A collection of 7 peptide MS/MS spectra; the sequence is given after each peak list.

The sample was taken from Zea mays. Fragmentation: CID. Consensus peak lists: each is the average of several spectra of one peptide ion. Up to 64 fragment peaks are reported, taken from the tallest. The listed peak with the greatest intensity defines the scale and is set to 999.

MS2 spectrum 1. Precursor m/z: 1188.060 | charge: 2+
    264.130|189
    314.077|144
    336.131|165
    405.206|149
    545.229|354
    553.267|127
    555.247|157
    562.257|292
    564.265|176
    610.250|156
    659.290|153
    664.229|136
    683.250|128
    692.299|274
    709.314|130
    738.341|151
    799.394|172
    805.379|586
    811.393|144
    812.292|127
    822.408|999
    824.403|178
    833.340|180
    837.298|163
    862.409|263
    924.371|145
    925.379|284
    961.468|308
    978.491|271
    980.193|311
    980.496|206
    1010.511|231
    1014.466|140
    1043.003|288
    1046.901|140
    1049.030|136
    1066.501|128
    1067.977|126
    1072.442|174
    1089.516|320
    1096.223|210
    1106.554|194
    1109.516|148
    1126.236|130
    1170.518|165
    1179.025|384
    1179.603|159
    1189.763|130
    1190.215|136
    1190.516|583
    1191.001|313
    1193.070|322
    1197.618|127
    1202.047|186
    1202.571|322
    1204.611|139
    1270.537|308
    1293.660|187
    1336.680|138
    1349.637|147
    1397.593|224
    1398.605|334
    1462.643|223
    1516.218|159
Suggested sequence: QYGNVFIGVQPTFGYEGDPMR (probable)
Modifications: none | Molecular formula: C108H155N27O32S | Share of listed intensity explained: 37%
Peak labels:
mz,ion
264.130,a2
545.229,b5-NH3
562.257,b5
692.299,b6-NH3
709.314,b6
805.379,b7-NH3
822.408,b7
862.409,b8-NH3
924.371,y8
961.468,b9-NH3
978.491,b9
1089.516,b10-NH3
1106.554,b10
1179.025,precursor-H2O++
1397.593,y12
1398.605,y12 iso1

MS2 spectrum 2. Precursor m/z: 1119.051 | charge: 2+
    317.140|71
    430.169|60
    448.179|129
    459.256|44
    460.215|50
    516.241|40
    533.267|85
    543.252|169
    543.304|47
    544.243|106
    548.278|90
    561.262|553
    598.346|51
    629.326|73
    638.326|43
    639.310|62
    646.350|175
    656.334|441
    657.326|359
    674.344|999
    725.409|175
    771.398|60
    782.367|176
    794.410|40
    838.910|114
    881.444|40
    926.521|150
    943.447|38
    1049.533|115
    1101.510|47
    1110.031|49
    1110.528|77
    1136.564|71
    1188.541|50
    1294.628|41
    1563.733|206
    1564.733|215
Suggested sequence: TNTMLLPGDSASPASFVAQAMK (secure)
Modifications: none | Molecular formula: C96H157N25O32S2 | Share of listed intensity explained: 89%
Peak labels:
mz,ion
317.140,b3
430.169,b4-H2O
448.179,b4
459.256,internal TMLL
460.215,y4-NH3
533.267,a5
543.252,b5-H2O
544.243,b5-NH3
548.278,y5
561.262,b5
639.310,y13-NH3++
646.350,a6
656.334,b6-H2O
657.326,b6-NH3
674.344,b6
771.398,b7
782.367,y16++
794.410,y7
838.910,y17++
881.444,y8
943.447,b9
1049.533,y10
1101.510,b11
1110.031,precursor-H2O++
1110.528,precursor-NH3++
1136.564,y11
1188.541,b12
1294.628,y13
1563.733,y16
1564.733,y16 iso1

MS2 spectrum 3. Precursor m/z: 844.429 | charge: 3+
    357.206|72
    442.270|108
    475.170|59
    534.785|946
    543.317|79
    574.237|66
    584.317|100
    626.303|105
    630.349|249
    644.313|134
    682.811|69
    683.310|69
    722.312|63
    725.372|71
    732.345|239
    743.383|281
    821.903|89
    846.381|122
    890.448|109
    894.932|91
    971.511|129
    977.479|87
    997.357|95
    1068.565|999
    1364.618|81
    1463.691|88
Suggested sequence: SLGVESAVFSSEGNVPGGNLSTPAVR (probable)
Modifications: none | Molecular formula: C108H175N31O39 | Share of listed intensity explained: 81%
Peak labels:
mz,ion
357.206,b4
442.270,y4
534.785,y11++
543.317,y5
584.317,y12++
626.303,b7-H2O
630.349,y6
644.313,b7
725.372,b8-H2O
743.383,b8
890.448,b9
894.932,y18++
971.511,y10
977.479,b10
1068.565,y11
1364.618,b14
1463.691,b15

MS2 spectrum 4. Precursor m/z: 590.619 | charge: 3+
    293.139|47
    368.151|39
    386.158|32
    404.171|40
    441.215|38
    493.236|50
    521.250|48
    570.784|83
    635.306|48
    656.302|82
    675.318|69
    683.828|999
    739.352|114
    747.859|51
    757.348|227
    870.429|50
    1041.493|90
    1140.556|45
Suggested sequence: SSTQPEVGNITNTHER (secure)
Modifications: none | Molecular formula: C71H116N24O29 | Share of listed intensity explained: 90%
Peak labels:
mz,ion
368.151,internal THE
386.158,b4-H2O
404.171,b4
441.215,y3
521.250,y9++
570.784,y10++
635.306,y11++
656.302,y5
675.318,y12-NH3++
683.828,y12++
747.859,y13++
757.348,y6
870.429,y7
1041.493,y9
1140.556,y10

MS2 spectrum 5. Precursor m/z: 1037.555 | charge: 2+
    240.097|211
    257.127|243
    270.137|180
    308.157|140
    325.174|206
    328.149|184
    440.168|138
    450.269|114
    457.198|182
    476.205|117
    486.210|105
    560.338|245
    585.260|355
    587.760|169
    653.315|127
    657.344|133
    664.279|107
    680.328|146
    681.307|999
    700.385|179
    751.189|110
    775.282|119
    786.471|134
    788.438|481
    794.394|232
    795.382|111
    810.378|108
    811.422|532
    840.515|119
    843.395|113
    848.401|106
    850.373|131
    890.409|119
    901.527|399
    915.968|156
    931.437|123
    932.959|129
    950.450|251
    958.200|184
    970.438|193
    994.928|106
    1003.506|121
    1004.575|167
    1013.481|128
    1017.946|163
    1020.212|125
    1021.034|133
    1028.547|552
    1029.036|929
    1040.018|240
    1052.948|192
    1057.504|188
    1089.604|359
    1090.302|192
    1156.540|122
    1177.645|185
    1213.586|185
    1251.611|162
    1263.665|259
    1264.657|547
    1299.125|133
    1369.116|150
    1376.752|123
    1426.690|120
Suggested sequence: QQAEQLLSSSTLSAADLLAK (probable)
Modifications: none | Molecular formula: C88H152N24O33 | Share of listed intensity explained: 45%
Peak labels:
mz,ion
240.097,b2-NH3
440.168,b4-NH3
457.198,b4
585.260,b5
680.328,b6-H2O
681.307,b6-NH3
788.438,y8
794.394,b7-NH3
811.422,b7
901.527,y9
1028.547,precursor-H2O++
1029.036,precursor-NH3++
1089.604,y11
1156.540,b11-NH3
1263.665,y13
1376.752,y14
1426.690,b14-H2O

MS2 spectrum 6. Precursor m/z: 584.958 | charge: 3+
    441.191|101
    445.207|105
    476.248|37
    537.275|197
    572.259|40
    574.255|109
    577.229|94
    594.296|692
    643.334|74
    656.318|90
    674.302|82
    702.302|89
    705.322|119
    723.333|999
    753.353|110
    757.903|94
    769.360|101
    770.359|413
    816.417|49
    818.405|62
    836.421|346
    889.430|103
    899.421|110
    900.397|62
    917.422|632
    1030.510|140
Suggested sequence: SKPDLDGGFLEGGFWK (probable)
Modifications: none | Molecular formula: C82H117N19O24 | Share of listed intensity explained: 82%
Peak labels:
mz,ion
441.191,internal PDLD
537.275,y4
594.296,y5
656.318,b6
705.322,y6-H2O
723.333,y6
769.360,y14++
770.359,b8
818.405,y7-H2O
836.421,y7
889.430,a9
899.421,b9-H2O
900.397,b9-NH3
917.422,b9
1030.510,b10

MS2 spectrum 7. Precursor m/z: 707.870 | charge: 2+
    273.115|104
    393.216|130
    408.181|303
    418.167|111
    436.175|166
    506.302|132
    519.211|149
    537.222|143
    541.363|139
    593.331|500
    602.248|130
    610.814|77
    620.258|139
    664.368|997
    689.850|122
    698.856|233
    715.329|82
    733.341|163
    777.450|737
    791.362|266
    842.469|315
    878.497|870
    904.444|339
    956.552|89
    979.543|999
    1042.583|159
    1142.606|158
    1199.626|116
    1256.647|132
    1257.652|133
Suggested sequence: SAGGYTTLASLAFR (secure)
Modifications: none | Molecular formula: C63H99N17O20 | Share of listed intensity explained: 79%
Peak labels:
mz,ion
273.115,b4
393.216,y3
408.181,a5
418.167,b5-H2O
436.175,b5
506.302,y4
519.211,b6-H2O
537.222,b6
593.331,y5
620.258,b7-H2O
664.368,y6
698.856,precursor-H2O++
733.341,b8-H2O
777.450,y7
878.497,y8
979.543,y9
1142.606,y10
1199.626,y11
1256.647,y12
1257.652,y12 iso1